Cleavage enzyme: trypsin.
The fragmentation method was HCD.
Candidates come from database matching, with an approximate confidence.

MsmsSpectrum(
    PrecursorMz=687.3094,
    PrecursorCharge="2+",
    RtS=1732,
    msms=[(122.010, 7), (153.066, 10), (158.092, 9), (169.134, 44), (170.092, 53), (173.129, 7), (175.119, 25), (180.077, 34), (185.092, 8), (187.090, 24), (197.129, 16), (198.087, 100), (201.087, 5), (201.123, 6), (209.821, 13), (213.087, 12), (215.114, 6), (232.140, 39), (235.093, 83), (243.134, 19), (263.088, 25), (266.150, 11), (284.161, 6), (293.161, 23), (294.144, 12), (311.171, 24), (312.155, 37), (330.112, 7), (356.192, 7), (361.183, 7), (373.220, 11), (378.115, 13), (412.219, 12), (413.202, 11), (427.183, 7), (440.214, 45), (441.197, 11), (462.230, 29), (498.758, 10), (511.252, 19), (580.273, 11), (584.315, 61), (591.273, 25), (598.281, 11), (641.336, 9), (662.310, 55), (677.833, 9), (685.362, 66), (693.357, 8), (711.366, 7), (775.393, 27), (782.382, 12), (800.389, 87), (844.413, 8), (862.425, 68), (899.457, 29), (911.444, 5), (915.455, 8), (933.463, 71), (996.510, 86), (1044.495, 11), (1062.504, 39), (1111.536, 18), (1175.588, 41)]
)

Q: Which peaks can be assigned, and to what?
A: {"y7": 800.389, "y9": 996.510, "a2": 235.093, "y6": 685.362, "y5": 584.315, "internal DPV": 312.155, "y8": 899.457, "y1": 175.119, "b2": 263.088, "y10": 1111.536, "b3": 378.115, "y7-H2O": 782.382, "y3": 373.220, "internal PVDT": 413.202, "y9++": 498.758, "y1-NH3": 158.092, "y3-NH3": 356.192, "internal DPVD": 427.183, "a1": 122.010}

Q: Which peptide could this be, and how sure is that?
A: C[Methylthio]LDPVDTPNPTR (high)

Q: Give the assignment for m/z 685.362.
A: The signal at m/z 685.362 is annotated y6: the last 6 residues (TPNPTR), charge 1+.

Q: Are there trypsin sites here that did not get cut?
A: No missed sites.